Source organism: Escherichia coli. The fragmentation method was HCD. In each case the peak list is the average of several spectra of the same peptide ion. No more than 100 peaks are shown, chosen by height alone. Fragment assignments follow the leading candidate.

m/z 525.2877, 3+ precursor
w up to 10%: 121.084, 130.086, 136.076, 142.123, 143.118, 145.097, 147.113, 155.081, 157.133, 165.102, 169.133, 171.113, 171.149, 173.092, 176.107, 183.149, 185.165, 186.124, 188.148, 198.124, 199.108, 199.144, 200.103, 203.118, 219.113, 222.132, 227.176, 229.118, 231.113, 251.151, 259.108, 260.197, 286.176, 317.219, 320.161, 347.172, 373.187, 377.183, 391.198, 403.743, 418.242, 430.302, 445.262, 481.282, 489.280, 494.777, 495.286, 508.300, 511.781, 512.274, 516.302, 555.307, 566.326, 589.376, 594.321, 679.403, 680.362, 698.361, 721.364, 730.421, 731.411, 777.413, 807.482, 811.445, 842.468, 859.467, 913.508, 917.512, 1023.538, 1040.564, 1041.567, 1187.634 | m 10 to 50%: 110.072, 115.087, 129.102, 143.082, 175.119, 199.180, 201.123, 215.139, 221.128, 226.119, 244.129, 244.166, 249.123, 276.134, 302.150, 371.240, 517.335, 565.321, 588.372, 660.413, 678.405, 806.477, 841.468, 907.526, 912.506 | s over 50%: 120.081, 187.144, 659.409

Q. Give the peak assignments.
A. 110.072 -> imm H, 120.081 -> imm F, 121.084 -> imm F 13C, 136.076 -> imm Y, 175.119 -> y1, 186.124 -> y3^2, 187.144 -> a2, 188.148 -> a2 13C, 215.139 -> b2, 286.176 -> b3, 302.150 -> internal ATF-H2O, 320.161 -> internal ATF, 347.172 -> internal FQA, 371.240 -> y3, 377.183 -> internal TFQ, 508.300 -> y4, 512.274 -> y9-NH3^2, 565.321 -> y5, 566.326 -> y5 13C, 594.321 -> y10^2, 678.405 -> y6, 679.403 -> y6 13C, 680.362 -> y12^2, 841.468 -> y7, 842.468 -> y7 13C, 912.506 -> y8, 913.508 -> y8 13C, 1023.538 -> y9-NH3, 1040.564 -> y9, 1041.567 -> y9 13C, 1187.634 -> y10

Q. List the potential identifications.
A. TIATFQAYLGHPVR, 99%

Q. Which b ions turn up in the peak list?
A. b2 and b3.

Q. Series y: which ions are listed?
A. y1, y3, y4, y5, y6, y7, y8, y9, y10 and y12.